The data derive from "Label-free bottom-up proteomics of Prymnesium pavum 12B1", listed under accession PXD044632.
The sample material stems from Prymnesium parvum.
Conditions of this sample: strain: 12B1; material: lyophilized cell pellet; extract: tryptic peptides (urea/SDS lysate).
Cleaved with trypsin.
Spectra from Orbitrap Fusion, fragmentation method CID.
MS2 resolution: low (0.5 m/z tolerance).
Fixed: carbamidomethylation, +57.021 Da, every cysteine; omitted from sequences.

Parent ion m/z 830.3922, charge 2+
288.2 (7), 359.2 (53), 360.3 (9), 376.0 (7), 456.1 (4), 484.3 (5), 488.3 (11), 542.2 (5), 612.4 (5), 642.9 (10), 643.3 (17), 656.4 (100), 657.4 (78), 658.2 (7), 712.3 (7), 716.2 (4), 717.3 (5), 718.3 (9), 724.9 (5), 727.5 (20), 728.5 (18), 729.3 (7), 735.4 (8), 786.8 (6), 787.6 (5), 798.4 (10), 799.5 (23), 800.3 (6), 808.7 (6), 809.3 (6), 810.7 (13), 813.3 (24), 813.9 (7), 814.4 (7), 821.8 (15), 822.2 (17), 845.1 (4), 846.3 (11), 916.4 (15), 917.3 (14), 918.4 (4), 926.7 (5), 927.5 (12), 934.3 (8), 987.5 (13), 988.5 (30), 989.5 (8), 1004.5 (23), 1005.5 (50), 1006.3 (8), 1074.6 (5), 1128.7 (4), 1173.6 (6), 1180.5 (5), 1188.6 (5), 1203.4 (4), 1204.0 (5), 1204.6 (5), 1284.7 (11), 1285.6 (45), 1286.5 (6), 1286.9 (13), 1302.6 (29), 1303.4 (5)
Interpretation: GFGNPNFQAAPAEPSR - 99%
Mods: none
Elemental formula: C73H106N22O23
Monoisotopic mass: 1658.7801 Da
Error: -6.2 ppm
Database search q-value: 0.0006
Stretches of unproven order: G1-N4, P5-Q8, P11-A12, E13-R16
Peak labels: y3 or b4-NH3 359.2, b5-NH3 456.1, y4 488.3, y5-NH3 542.2, y12++ 643.3, y6 656.4, b7-NH3 717.3, y7 727.5, y8 798.4, precursor-NH3++ 822.2, b9-NH3 916.4, b10-NH3 987.5, b10 1004.5, y12 1284.7